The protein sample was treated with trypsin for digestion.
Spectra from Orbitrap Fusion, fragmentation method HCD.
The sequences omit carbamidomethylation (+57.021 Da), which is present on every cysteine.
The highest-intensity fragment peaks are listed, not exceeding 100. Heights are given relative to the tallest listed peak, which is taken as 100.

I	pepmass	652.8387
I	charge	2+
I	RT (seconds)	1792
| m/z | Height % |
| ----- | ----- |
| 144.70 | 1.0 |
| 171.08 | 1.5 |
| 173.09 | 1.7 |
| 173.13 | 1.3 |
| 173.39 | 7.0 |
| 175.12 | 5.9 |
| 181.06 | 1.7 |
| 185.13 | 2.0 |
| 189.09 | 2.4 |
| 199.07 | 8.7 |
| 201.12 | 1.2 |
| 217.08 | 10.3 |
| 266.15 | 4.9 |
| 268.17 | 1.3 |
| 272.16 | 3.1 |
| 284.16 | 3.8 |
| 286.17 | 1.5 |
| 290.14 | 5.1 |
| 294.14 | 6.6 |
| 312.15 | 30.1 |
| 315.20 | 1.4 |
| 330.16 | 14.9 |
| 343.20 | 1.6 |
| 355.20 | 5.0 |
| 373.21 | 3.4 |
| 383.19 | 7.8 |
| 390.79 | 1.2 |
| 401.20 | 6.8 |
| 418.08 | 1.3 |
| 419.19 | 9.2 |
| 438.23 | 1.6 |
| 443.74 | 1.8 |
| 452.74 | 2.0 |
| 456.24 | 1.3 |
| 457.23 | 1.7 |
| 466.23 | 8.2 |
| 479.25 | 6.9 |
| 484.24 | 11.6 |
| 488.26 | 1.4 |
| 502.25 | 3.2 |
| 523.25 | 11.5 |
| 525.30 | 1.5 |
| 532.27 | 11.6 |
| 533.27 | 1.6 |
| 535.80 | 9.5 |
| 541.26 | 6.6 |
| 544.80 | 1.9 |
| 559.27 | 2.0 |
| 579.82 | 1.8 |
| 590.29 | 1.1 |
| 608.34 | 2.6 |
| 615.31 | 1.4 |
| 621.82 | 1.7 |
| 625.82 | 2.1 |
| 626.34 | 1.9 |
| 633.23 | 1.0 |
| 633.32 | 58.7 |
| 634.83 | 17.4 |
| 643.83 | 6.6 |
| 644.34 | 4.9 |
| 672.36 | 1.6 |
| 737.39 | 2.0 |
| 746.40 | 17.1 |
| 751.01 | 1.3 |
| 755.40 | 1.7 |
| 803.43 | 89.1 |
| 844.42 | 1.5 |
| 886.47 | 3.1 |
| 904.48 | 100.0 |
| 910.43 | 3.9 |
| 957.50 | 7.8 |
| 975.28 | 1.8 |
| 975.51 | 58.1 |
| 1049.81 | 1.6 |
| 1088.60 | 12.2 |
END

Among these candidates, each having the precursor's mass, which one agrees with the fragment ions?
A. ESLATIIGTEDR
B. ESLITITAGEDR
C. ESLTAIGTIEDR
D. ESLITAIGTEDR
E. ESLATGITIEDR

Answer: E
Series b and y, matched ions: 14 for A, 9 for B, 14 for C, 9 for D and 19 for E.

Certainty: high, 99%
Assignments: 175.12 -> y1; 290.14 -> y2; 419.19 -> y3; 532.27 -> y4; 633.32 -> y5; 746.40 -> y6; 803.43 -> y7; 904.48 -> y8; 452.74 -> y8(2+); 975.51 -> y9; 488.26 -> y9(2+); 1088.60 -> y10; 544.80 -> y10(2+); 217.08 -> b2; 330.16 -> b3; 401.20 -> b4; 502.25 -> b5; 559.27 -> b6; 672.36 -> b7; 615.31 -> y5-H2O; 886.47 -> y8-H2O; 443.74 -> y8-H2O(2+); 957.50 -> y9-H2O; 479.25 -> y9-H2O(2+); 535.80 -> y10-H2O(2+); 199.07 -> b2-H2O; 312.15 -> b3-H2O; 383.19 -> b4-H2O; 484.24 -> b5-H2O; 541.26 -> b6-H2O; 755.40 -> b8-H2O; 189.09 -> a2; 373.21 -> a4; 643.83 -> p-H2O(2+); 173.09 -> int AT; 173.13 -> int SL-CO; 185.13 -> int LA; 201.12 -> int SL; 272.16 -> int SLA; 343.20 -> int LATG